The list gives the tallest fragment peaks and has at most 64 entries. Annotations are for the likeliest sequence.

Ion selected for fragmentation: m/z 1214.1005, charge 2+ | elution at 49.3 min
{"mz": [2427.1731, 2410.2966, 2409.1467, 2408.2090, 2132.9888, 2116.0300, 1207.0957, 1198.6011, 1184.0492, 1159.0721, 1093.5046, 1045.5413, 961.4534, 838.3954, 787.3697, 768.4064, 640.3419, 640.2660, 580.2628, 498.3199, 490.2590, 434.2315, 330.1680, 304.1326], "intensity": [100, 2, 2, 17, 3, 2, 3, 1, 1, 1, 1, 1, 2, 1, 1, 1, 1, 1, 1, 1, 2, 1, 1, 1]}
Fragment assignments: 490.2590 [y4] | 640.3419 [b6] | 768.4064 [b7] | 961.4534 [y8]
Likeliest peptide: AQIQQAQIDIEDLDQDIQNTK
ID confidence: 60%

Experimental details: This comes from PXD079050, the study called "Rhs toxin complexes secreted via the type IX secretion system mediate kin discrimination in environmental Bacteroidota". Sample: Chryseobacterium nematophagum. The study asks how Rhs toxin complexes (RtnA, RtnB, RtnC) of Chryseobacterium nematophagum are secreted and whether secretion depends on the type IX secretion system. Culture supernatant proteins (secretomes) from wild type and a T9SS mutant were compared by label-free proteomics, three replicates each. Sample details: material: culture supernatant (secreted proteins); genotype: wild type; time: overnight culture; extract: TCA precipitation. The digesting enzyme was trypsin. Instrument for these spectra: timsTOF HT.